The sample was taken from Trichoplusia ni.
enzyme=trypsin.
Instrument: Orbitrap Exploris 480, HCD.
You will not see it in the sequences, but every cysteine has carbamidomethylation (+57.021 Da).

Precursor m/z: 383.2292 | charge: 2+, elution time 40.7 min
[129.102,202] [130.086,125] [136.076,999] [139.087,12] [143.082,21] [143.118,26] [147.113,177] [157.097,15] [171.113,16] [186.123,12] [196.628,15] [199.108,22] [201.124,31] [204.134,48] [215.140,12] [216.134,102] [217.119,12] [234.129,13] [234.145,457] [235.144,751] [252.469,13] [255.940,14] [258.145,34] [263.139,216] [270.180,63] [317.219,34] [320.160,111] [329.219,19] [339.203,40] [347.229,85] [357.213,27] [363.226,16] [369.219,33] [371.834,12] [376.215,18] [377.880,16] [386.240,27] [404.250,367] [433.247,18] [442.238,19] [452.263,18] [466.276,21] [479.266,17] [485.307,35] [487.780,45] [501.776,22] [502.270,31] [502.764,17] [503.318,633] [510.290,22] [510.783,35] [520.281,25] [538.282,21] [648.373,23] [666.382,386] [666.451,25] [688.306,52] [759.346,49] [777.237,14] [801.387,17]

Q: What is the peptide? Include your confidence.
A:
* VYVGLSK	very strong, 99%

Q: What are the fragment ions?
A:
129.102 → y(1)-H2O
130.086 → y(1)-NH3
136.076 → imm Y
143.118 → internal-GL-CO
147.113 → y(1)
157.097 → internal-VG
171.113 → internal-GL
201.124 → internal-LS
216.134 → y(2)-H2O
217.119 → y(2)-NH3
234.145 → y(2)
235.144 → a(2)
258.145 → internal-GLS
263.139 → b(2)
270.180 → internal-VGL
320.160 → internal-YVG
329.219 → y(3)-H2O
347.229 → y(3)
357.213 → internal-VGLS
386.240 → y(4)-H2O
404.250 → y(4)
433.247 → internal-YVGL
485.307 → y(5)-H2O
503.318 → y(5)
648.373 → y(6)-H2O
666.382 → y(6)